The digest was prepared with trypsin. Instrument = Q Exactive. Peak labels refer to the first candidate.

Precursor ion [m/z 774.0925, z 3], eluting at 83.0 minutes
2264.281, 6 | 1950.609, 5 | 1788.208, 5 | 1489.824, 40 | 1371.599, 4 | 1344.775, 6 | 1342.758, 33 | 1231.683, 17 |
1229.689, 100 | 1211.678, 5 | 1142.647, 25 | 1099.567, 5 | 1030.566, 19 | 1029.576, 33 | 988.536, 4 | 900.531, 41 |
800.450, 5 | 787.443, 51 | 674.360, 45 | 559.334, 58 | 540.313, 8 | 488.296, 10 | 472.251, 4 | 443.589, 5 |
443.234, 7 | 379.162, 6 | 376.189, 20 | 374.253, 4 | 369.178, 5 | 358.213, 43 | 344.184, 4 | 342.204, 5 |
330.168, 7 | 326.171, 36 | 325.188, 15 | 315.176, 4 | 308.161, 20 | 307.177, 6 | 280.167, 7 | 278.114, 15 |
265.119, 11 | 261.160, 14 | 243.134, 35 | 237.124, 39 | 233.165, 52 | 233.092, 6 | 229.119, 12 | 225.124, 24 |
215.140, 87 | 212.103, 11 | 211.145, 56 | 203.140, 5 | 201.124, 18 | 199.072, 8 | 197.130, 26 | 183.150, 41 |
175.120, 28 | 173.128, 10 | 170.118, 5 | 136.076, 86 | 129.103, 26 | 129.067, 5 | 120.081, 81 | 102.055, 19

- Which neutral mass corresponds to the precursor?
  2319.256 Da, where the mass equals 3 times (m/z − 1.00728).

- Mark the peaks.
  {"175.120": "y(1)", "374.253": "y(3)", "488.296": "y(4)", "559.334": "y(5)", "280.167": "y(5)^2", "674.360": "y(6)", "787.443": "y(7)", "900.531": "y(8)", "1029.576": "y(9)", "1142.647": "y(10)", "1229.689": "y(11)", "1342.758": "y(12)", "1489.824": "y(13)", "243.134": "b(2)", "344.184": "b(3)", "1211.678": "y(11)-H2O", "1030.566": "y(18)-H2O^2", "225.124": "b(2)-H2O", "326.171": "b(3)-H2O", "102.055": "a(1)", "215.140": "a(2)", "173.128": "int. IS-CO", "183.150": "int. PL-CO", "201.124": "int. IS", "211.145": "int. PL", "212.103": "int. NP", "229.119": "int. ID", "233.165": "int. LF-CO", "237.124": "int. TY-CO", "261.160": "int. LF", "265.119": "int. TY", "278.114": "int. YN", "325.188": "int. NPL", "330.168": "int. SLE", "342.204": "int. IID", "358.213": "int. PLF", "379.162": "int. TYN", "120.081": "Imm-F", "136.076": "Imm-Y"}

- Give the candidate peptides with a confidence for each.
  ELTYNPLFISLEIIDANAKR
Estimated confidence: 0.99

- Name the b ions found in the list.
  b2 and b3.

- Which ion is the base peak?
  The signal at m/z 1229.689 corresponds to y(11), namely the last 11 residues (SLEIIDANAKR), charge 1+.